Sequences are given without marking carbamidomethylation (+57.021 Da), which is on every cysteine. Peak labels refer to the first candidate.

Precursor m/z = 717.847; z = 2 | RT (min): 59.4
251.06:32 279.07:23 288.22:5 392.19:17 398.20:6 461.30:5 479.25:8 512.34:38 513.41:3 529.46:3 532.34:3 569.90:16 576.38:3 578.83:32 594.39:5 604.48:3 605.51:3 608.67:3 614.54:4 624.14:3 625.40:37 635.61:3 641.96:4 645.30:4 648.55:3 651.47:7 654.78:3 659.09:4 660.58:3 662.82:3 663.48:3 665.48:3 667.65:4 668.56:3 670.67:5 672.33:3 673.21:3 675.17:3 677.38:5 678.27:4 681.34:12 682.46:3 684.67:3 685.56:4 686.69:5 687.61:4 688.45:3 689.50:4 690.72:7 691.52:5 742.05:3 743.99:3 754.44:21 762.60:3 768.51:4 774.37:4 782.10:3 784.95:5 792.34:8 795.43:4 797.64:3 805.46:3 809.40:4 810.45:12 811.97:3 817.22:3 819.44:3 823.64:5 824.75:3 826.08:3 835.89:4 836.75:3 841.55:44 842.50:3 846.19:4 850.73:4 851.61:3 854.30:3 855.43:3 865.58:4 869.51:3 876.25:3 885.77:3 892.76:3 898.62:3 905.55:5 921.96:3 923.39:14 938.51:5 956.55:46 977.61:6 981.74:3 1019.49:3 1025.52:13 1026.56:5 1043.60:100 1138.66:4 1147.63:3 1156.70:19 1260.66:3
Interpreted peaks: none
Likeliest peptide: unknown

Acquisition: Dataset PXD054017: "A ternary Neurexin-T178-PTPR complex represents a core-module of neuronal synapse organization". Organisms in this study: Mus musculus and Rattus norvegicus. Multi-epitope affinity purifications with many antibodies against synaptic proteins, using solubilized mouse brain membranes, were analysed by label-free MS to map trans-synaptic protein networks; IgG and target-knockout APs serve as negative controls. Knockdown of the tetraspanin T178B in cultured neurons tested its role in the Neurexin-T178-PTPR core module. Recorded for this sample: material: brain membrane fraction; treatment: affinity purification with anti-NXPH1; method: Orbitrap Elite, CID top10. Protease: trypsin. Fragmentation mode: CID. Expect fragment mass errors of up to 0.5 m/z.